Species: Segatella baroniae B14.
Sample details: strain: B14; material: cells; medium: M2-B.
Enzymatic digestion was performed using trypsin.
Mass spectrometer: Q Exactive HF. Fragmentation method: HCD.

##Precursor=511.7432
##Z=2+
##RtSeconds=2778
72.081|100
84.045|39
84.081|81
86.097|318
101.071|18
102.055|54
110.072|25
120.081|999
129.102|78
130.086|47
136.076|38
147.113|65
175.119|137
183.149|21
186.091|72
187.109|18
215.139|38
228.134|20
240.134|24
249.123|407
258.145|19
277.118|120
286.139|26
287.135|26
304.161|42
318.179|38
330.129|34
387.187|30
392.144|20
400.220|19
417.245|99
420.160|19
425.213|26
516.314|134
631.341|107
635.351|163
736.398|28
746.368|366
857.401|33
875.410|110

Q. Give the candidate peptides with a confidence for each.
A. {"FEDDVIER": "confident"}

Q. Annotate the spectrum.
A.
mz,ion
72.081,Imm-V
84.045,Imm-E-H2O
86.097,Imm-L/I
102.055,Imm-E
120.081,Imm-F
175.119,y1
249.123,a2
277.118,b2
287.135,y2-NH3
304.161,y2
330.129,internal DDV
392.144,b3
400.220,y3-NH3
417.245,y3
516.314,y4
631.341,y5
746.368,y6
857.401,y7-H2O
875.410,y7
Probably mixed in: GDITPIYSR [z=2] - b3 286.139, b4 387.187, y3 425.213, y5 635.351, y6 736.398